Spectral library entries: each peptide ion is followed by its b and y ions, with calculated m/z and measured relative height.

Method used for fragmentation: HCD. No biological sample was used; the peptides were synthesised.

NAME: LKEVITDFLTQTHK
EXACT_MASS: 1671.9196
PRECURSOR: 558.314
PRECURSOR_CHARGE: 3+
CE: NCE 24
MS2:
147.113	72 y1
242.186	302 b2
284.172	22 y2
307.666	68 y5++
342.718	13 b6++
364.208	77 y6++
371.229	82 b3
385.219	62 y3
400.232	59 b7++
437.743	140 y7++
470.297	41 b4
473.766	38 b8++
495.256	58 y8++
513.278	85 y4
545.780	93 y9++
583.381	40 b5
602.322	182 y10++
614.326	349 y5
651.856	188 y11++
716.378	999 y12++
727.410	100 y6
763.914	44 b13++
780.425	112 y13++
799.456	99 b7
874.478	42 y7
946.524	91 b8
989.505	26 y8
1059.609	21 b9
1090.553	39 y9
$$$$

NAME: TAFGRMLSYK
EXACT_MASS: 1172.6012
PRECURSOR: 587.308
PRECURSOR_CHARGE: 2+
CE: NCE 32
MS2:
147.113	999 y1
173.092	469 b2
310.176	355 y2
320.160	41 b3
397.208	262 y3
427.731	50 y7++
501.265	605 y8++
510.292	41 y4
533.283	126 b5
536.784	342 y9++
641.333	54 y5
664.324	114 b6
777.408	285 b7
854.455	306 y7
864.440	581 b8
1001.524	623 y8
1027.503	513 b9
1072.561	57 y9
$$$$

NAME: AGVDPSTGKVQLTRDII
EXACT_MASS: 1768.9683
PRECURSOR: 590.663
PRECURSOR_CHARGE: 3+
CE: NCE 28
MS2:
129.066	26 b2
132.102	11 y1
228.134	95 b3
245.186	4 y2
343.161	196 b4
429.756	2 y7++
440.214	6 b5
516.314	12 y4
543.338	8 y9++
571.848	37 y10++
617.362	30 y5
622.372	62 y11++
628.294	4 b7
665.888	107 y12++
714.414	999 y13++
730.446	31 y6
771.928	323 y14++
813.410	5 b9
819.944	11 b16++
821.462	25 y15++
849.973	45 y16++
858.504	38 y7
957.573	26 y8
1085.668	4 y9
1142.689	8 y10
1243.737	3 y11
$$$$

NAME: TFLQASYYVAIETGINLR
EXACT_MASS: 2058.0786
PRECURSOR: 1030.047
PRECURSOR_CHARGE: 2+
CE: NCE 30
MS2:
175.119	162 y1
249.123	684 b2
362.207	147 b3
572.352	152 y5
673.399	222 y6
802.442	520 y7
915.526	421 y8
986.563	999 y9
1085.631	602 y10
1248.695	654 y11
1411.758	418 y12
1498.790	421 y13
1569.827	341 y14
$$$$

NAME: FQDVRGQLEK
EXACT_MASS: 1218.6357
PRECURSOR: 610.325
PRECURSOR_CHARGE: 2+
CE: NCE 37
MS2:
147.113	849 y1
276.134	328 b2
276.155	168 y2
352.180	25 b6++
389.239	133 y3
391.161	246 b3
415.248	325 y7++
416.209	107 b7++
472.751	52 b8++
472.762	52 y8++
490.230	31 b4
517.298	16 y4
536.791	182 y9++
574.320	126 y5
646.331	132 b5
703.352	105 b6
730.421	103 y6
829.489	439 y7
831.411	684 b7
944.495	999 b8
944.516	999 y8
1072.575	166 y9
1073.537	428 b9
$$$$

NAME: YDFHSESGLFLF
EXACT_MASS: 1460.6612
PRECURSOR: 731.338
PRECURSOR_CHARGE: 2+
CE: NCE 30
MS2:
166.086	384 y1
279.098	23 b2
279.170	557 y2
426.239	25 y3
462.180	16 b8++
518.722	62 b9++
563.225	104 b4
592.256	42 b10++
650.257	85 b5
779.299	111 b6
866.332	81 b7
923.353	267 b8
1036.437	999 b9
1183.505	837 b10
1296.589	74 b11
$$$$

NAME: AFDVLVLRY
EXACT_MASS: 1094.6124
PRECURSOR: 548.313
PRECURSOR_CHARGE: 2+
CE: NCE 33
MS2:
182.081	57 y1
219.113	256 b2
334.140	626 b3
338.182	83 y2
433.208	70 b4
451.266	205 y3
546.292	33 b5
550.335	478 y4
645.361	16 b6
663.419	903 y5
762.487	390 y6
877.514	999 y7
914.546	32 b8
1024.583	33 y8
$$$$

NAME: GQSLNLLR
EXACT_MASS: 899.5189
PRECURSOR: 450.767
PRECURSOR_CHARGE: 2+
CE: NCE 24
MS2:
175.119	85 y1
186.087	410 b2
258.169	2 y4++
273.119	75 b3
288.203	98 y2
314.711	7 y5++
358.227	7 y6++
386.203	5 b4
401.287	80 y3
422.256	10 y7++
500.246	2 b5
515.330	278 y4
613.330	5 b6
628.414	215 y5
715.446	999 y6
726.414	4 b7
$$$$

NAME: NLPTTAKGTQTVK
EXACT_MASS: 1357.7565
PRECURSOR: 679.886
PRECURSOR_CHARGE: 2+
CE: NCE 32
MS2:
147.113	53 y1
228.134	111 b2
246.181	27 y2
325.187	30 b3
347.229	18 y3
381.229	3 y7++
416.748	4 y8++
426.235	5 b4
467.272	42 y9++
475.287	9 y4
517.796	54 y10++
527.282	2 b5
566.322	999 y11++
576.335	14 y5
598.320	7 b6
622.864	51 y12++
633.357	109 y6
726.414	1 b7
761.452	67 y7
832.489	53 y8
884.484	3 b9
933.536	68 y9
1012.542	3 b10
1034.584	46 y10
1131.637	307 y11
1212.658	4 b12
$$$$

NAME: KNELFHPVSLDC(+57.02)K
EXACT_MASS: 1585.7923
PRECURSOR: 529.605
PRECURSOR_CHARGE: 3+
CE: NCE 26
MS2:
147.113	96 y1
243.145	26 b2
307.143	999 y2
372.188	32 b3
385.203	309 b6++
409.707	910 y7++
422.170	46 y3
433.730	24 b7++
478.237	80 y8++
483.264	159 b8++
485.272	19 b4
526.780	64 b9++
535.254	32 y4
551.771	44 y9++
583.322	29 b10++
608.313	69 y10++
622.286	480 y5
632.340	387 b5
640.835	942 b11++
672.834	180 y11++
720.851	71 b12++
721.355	227 y6
729.856	813 y12++
769.399	675 b6
818.408	628 y7
955.467	67 y8
965.520	15 b8
1102.535	31 y9
$$$$

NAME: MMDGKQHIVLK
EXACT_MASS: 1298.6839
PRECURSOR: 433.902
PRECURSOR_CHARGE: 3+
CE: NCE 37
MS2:
147.113	999 y1
260.197	623 y2
263.088	31 b2
359.265	238 y3
461.795	175 y8++
472.349	134 y4
519.309	117 y9++
609.408	257 y5
737.467	128 y6
922.583	47 y8
1037.610	49 y9
$$$$

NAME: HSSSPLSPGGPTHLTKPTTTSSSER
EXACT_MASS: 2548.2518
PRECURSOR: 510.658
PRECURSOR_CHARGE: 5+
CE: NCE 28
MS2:
175.119	23 y1
225.098	40 b2
248.611	140 b5++
283.132	7 y5++
304.162	3 y2
305.153	41 b6++
312.130	10 b3
333.656	8 y6++
348.669	162 b7++
391.194	22 y3
399.162	372 b4
478.226	54 y4
482.251	12 y13+++
483.230	136 y9++
486.244	61 b15+++
496.215	36 b5
547.278	47 y10++
548.285	29 y15+++
561.293	10 b17+++
565.258	90 y5
567.292	44 y16+++
586.299	215 y17+++
597.802	27 y11++
609.299	304 b6
618.650	999 y18+++
647.661	314 y19+++
654.344	39 y12++
662.341	4 b20+++
666.305	63 y6
696.331	72 b7
722.873	25 y13++
767.353	44 y7
773.397	6 y14++
821.923	16 y15++
850.434	18 y16++
868.401	18 y8
878.945	43 y17++
927.471	6 y18++
965.453	67 y9
1194.596	4 y11
$$$$

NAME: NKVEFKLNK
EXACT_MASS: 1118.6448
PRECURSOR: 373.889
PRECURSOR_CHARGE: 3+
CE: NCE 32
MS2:
147.113	562 y1
187.624	42 y3++
236.132	7 b4++
243.145	385 b2
251.671	71 y4++
261.156	907 y2
325.205	405 y5++
342.214	254 b3
374.240	999 y3
389.727	62 y6++
430.255	25 b7++
439.261	201 y7++
471.256	167 b4
487.277	35 b8++
502.335	255 y4
503.308	139 y8++
618.325	44 b5
649.403	230 y5
746.420	13 b6
778.446	219 y6
859.504	15 b7
877.514	56 y7
$$$$

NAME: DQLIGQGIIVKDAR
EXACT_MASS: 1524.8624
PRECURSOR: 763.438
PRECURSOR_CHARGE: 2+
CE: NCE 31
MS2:
175.119	38 y1
244.093	999 b2
246.156	493 y2
357.177	719 b3
361.183	72 y3
407.761	3 y7++
436.272	10 y8++
470.261	73 b4
489.278	78 y4
500.301	16 y9++
527.282	30 b5
528.812	97 y10++
583.351	3 b11++
585.354	117 y11++
588.346	89 y5
641.896	88 y12++
655.341	15 b6
701.430	133 y6
705.925	32 y13++
712.362	26 b7
814.515	39 y7
825.446	17 b8
871.536	222 y8
938.531	6 b9
999.595	82 y9
1056.616	570 y10
1165.694	5 b11
1169.700	183 y11
1280.721	47 b12
1282.784	60 y12
1351.758	2 b13
$$$$